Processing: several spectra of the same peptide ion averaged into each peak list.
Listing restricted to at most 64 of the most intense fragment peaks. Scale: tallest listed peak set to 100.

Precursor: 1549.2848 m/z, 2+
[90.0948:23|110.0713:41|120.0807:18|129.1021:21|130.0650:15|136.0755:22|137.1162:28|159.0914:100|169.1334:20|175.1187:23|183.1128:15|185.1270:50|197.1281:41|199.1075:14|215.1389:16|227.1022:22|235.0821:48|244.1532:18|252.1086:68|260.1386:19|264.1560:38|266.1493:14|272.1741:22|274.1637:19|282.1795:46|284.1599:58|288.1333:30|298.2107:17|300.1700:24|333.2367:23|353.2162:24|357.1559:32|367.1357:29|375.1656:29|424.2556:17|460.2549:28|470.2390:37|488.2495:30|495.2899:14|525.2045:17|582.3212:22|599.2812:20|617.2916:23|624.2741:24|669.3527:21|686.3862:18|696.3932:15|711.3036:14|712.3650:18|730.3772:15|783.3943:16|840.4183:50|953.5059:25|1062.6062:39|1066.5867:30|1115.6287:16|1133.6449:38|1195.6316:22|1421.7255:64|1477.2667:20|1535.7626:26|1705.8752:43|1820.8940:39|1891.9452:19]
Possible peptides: {"ISTWLELM(cam)KADGINPEELLGNSSAAAPR(cam)": "toss-up, 45%", "ISTWLELMK(cam)ADGINPEELLGNSSAAAPR(cam)": "long shot, 10%"}
The peaks do not settle the modification site.
Fragment ions for the leading candidate: imm. W (159.0914), b2-H2O (183.1128), b3-H2O (284.1599), a4 (460.2549), b4-H2O (470.2390), b4 (488.2495), b6-H2O (712.3650), b6 (730.3772), y15-NH3(2+) (783.3943)

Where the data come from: The biological material was derived from Escherichia coli. Fragmentation used: HCD.